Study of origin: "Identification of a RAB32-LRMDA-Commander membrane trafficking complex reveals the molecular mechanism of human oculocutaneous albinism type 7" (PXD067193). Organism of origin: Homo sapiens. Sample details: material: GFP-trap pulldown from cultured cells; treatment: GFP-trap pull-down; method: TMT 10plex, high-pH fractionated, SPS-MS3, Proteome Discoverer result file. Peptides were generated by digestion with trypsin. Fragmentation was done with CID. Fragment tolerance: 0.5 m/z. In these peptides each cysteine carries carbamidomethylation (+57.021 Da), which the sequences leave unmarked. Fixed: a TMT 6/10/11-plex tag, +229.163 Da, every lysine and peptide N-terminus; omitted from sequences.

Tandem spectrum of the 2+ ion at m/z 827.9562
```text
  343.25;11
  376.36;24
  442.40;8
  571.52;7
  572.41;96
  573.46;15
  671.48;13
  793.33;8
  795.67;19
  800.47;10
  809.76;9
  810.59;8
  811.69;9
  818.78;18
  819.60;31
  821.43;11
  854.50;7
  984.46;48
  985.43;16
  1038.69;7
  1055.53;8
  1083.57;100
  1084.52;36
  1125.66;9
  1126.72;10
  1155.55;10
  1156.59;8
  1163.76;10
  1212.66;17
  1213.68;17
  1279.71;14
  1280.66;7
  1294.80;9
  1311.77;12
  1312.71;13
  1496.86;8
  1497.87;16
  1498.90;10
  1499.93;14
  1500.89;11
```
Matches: {"MMSNQYVPVK": "99%"}
PTMs: only the fixed ones
Elemental formula: C68[13C]8H125N15[15N]2O19S2
Explained intensity: 60%
Bond coverage: 6 of 9
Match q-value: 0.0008
Neutral mass: 1653.898 Da
Assignments: {"y1": 376.36, "y3": 572.41, "y4": 671.48, "y8": 1163.76, "y9": 1294.80, "b5": 821.43, "b6": 984.46, "b7": 1083.57, "b9": 1279.71, "a7": 1055.53, "precursor-H2O^2": 818.78, "y3+i": 573.46, "b6+i": 985.43, "b7+i": 1084.52, "b9+i": 1280.66}